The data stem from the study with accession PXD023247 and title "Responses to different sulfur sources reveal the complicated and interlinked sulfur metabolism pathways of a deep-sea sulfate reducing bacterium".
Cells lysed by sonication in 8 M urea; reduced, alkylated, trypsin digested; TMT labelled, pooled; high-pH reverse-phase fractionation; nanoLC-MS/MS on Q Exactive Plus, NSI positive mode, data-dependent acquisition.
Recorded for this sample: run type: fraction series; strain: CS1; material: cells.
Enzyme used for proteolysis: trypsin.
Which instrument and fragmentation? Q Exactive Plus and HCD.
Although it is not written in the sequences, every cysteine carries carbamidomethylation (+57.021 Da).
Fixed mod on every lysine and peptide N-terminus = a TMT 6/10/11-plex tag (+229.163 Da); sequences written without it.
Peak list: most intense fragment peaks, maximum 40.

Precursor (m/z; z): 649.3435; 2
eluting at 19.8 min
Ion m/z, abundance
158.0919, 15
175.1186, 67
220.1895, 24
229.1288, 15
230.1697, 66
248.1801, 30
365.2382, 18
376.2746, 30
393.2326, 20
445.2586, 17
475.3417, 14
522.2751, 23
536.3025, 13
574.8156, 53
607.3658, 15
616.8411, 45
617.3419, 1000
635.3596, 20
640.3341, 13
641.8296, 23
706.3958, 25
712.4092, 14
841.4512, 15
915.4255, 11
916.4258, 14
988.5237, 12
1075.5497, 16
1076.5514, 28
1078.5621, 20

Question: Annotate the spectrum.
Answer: y1 +R = 175.1186; b1 +Y = 393.2326; b2 +E = 522.2751; b3 +I = 635.3596; b4 +A = 706.3958; y1-NH3 = 158.0919; y2-NH3 = 229.1288; y7-CH4SO = 712.4092; y8-CH4SO = 841.4512; b7-CH4SO = 988.5237; a1 = 365.2382; a3 = 607.3658; prec-CH4SO++ = 617.3419; prec-H2O++ = 640.3341; cleaved tag = 230.1697

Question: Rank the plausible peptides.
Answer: YEIAM(ox)QAAR
Match confidence: 0.99